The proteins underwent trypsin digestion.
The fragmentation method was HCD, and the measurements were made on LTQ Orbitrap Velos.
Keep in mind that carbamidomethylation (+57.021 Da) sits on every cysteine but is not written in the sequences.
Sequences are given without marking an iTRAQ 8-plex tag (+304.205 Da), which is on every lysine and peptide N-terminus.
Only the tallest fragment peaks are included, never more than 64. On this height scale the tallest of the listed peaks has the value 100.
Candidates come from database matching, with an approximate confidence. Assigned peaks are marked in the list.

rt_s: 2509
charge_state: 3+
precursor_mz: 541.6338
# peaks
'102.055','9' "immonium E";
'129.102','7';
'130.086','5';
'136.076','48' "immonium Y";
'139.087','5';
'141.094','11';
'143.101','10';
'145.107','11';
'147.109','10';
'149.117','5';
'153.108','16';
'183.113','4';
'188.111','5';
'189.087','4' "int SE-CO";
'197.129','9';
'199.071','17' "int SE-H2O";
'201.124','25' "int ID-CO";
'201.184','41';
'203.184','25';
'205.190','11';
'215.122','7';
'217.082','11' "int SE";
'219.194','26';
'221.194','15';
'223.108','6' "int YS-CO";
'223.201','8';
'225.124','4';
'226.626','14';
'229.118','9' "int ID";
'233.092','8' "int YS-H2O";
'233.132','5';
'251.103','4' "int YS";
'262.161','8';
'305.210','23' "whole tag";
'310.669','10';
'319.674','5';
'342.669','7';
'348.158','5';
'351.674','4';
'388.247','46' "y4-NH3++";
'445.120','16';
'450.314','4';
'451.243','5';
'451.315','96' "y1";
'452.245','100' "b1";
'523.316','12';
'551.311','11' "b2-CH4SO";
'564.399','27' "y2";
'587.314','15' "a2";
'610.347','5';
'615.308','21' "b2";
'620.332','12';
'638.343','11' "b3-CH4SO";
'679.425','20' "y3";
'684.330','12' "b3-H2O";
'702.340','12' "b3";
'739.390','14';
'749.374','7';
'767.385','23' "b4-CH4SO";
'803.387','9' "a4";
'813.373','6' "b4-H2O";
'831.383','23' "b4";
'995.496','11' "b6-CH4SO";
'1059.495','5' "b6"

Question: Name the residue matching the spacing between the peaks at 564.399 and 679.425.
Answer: The interval measures 115.026 and matches aspartate (D), residue mass 115.027.

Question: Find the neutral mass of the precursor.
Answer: Taking the proton mass 1.00728 off the m/z and then multiplying by 3 gives 1621.880 Da.

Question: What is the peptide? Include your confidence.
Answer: M[+15.9949]YSEIDIK
Confidence: 99%